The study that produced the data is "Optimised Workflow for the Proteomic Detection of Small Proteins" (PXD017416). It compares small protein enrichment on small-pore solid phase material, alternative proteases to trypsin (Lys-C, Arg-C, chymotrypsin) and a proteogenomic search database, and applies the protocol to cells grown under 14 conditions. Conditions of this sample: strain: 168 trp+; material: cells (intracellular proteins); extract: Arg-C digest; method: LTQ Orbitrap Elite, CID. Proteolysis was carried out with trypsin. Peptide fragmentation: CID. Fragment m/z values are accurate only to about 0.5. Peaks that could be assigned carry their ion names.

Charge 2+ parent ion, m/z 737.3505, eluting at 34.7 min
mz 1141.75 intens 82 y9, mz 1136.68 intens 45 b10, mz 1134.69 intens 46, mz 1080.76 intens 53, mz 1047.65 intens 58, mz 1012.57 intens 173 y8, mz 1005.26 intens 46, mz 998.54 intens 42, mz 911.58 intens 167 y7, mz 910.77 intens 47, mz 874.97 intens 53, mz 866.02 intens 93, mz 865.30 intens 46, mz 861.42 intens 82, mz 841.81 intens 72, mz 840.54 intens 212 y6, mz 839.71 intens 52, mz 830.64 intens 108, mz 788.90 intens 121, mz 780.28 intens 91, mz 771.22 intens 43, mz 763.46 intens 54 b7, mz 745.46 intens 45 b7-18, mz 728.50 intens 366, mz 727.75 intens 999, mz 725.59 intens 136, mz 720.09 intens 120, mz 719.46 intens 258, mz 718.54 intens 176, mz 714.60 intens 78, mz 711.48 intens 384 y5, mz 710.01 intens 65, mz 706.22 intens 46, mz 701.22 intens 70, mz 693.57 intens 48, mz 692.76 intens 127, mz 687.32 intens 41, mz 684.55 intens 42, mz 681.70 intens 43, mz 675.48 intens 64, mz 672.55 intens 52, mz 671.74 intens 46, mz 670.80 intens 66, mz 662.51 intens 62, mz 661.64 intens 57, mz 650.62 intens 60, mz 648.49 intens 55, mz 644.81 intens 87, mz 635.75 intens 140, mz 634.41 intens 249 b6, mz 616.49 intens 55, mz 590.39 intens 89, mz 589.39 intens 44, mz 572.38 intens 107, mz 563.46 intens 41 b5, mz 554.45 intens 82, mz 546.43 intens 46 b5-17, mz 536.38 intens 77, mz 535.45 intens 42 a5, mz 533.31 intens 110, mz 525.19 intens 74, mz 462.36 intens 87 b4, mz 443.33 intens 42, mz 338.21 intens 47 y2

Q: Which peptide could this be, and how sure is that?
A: ANFETAEPLYYR (0.99)

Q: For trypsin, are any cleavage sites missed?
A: Missed sites: 0.